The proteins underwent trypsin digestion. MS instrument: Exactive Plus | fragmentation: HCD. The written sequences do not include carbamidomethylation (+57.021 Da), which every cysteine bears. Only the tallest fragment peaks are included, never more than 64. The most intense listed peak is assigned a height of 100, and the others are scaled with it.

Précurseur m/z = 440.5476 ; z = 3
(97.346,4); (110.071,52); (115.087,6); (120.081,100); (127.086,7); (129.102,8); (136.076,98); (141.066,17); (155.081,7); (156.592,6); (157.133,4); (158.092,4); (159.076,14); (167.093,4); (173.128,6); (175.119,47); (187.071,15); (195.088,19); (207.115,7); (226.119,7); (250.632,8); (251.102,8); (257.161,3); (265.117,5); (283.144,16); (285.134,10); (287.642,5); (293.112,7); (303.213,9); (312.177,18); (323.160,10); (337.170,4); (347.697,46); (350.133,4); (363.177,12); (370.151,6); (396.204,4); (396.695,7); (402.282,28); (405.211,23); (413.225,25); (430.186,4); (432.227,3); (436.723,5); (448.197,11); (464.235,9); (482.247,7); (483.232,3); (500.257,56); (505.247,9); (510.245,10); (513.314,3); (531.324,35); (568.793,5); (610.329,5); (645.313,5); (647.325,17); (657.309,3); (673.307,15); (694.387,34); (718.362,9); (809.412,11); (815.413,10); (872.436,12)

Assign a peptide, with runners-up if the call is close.
YFHGPAFSTHR (99%)

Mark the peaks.
immonium F: 120.081
immonium Y: 136.076
y4: 500.257
immonium H: 110.071
y1: 175.119
y3: 413.225
internal HG: 195.088
y2: 312.177
y5: 647.325
a2: 283.144
b6: 673.307
internal HGPA: 363.177
y8: 872.436
b3: 448.197
y7: 815.413
internal FH: 285.134
y9^2: 505.247
y6: 718.362
y4^2: 250.632
y3^2: 207.115
internal GPA: 226.119
internal GP-CO: 127.086
y4-H2O: 482.247
internal GP: 155.081
y2^2: 156.592
a6: 645.313
y8^2: 436.723
b3-H2O: 430.186
y1-NH3: 158.092
y9^3: 337.170
internal HG-CO: 167.093
y4-NH3: 483.232